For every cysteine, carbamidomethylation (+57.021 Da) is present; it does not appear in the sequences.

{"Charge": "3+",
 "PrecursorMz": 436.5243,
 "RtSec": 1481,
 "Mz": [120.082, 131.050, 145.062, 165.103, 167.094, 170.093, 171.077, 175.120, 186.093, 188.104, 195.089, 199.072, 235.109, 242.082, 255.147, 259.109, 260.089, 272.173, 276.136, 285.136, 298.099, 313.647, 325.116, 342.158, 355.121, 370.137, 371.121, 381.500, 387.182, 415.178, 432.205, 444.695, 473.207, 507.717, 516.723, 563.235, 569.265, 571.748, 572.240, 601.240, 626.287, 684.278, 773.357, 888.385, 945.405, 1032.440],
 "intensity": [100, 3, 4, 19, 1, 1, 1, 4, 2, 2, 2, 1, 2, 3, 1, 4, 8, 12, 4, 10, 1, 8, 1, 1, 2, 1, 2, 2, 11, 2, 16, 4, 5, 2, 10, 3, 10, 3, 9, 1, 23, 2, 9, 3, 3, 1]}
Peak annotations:
  120.082 imm. F
  145.062 internal-SG
  167.094 internal-GH-CO
  175.120 y1
  195.089 internal-GH
  255.147 y2-NH3
  259.109 b2-NH3
  260.089 internal-SGD
  272.173 y2
  276.136 b2
  285.136 y4^2
  298.099 internal-HC
  313.647 y5^2
  342.158 internal-FGH
  355.121 internal-GHC
  387.182 y6^2
  415.178 y3-NH3
  432.205 y3
  444.695 y7^2
  473.207 y8^2
  507.717 y9-H2O^2
  516.723 y9^2
  569.265 y4
  571.748 y10-H2O^2
  572.240 y10-NH3^2
  626.287 y5
  773.357 y6
  888.385 y7
  945.405 y8
  1032.440 y9
Putative IDs:
1. FQSGDFGHCPR: near certain, 99%
Molecular formula: C56H78N18O17S | Calculated mass: 1306.5513 Da | Error: -0.2 ppm | Intensity explained: 85% | Cleavages seen: 9 of 10 | From protein: Casein kinase II subunit beta (LOC113494598, A0A7E5VKJ7) | Residues: 101-111 | Taxon: Trichoplusia ni | Residues whose order the peaks leave open: F1-Q2

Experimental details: The specimen is from Trichoplusia ni. Experimental condition: strain: High Five cells; material: purified recombinant human UBR4/KCMF1/CALM1 complex with copurified insect proteins; extract: HisTrap affinity and size-exclusion purification. Proteins were proteolysed with trypsin. How were the spectra acquired? On Orbitrap Exploris 480, using HCD.